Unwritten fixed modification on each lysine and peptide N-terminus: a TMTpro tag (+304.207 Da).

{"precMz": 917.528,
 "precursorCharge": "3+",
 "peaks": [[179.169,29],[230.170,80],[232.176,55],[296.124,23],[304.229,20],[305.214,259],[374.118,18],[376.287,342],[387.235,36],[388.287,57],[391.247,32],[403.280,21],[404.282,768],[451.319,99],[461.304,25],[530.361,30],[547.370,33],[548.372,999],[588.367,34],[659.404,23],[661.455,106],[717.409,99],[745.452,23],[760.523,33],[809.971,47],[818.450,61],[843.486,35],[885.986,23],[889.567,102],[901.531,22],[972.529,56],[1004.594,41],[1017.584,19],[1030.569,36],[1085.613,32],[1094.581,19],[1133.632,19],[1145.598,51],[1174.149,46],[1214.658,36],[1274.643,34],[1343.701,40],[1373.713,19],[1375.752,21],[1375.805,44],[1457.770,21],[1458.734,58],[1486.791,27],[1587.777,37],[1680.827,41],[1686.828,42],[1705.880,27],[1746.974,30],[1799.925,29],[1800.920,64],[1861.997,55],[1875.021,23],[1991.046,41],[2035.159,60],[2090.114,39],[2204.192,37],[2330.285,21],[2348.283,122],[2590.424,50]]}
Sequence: VPSEPKELEEN[Deamidated]EVIPK, very high, 99%
Mods: deamidation on N11; Calculated mass: 2749.5571 Da; Matched intensity: 71%; Bond coverage: 11 of 15; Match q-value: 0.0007; Protein: Syndecan-4 (Sdc4, O35988); Taxon: Mus musculus; Precursor neutral mass: 2749.562 Da
Peak assignments: 305.214: tag ion, 374.118: int(EEN[Deamidated]), 376.287: a1, 404.282: b1, 451.319: y1, 530.361: y2-H2O, 548.372: y2, 588.367: b3, 659.404: int(EPK), 661.455: y3, 717.409: b4, 760.523: y4, 843.486: int(PSEPK), 889.567: y5, 901.531: int(PKELE), 972.529: int(PSEPKE), 1004.594: y6, 1017.584: y12++, 1030.569: int(PKELEE), 1133.632: y7, 1174.149: y15++, 1375.752: y9, 1375.805: b7, 1486.791: y10-H2O, 1746.974: b10, 1861.997: b11, 1991.046: b12, 2090.114: b13

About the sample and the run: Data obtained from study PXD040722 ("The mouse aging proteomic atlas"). The sample comes from Mus musculus. Recorded for this sample: strain: C57BL/6J; genotype: wild type; mixed in run: ages 6, 15, 24 and 30 months. The protease here was trypsin. MS/MS acquired on Orbitrap Fusion Lumos.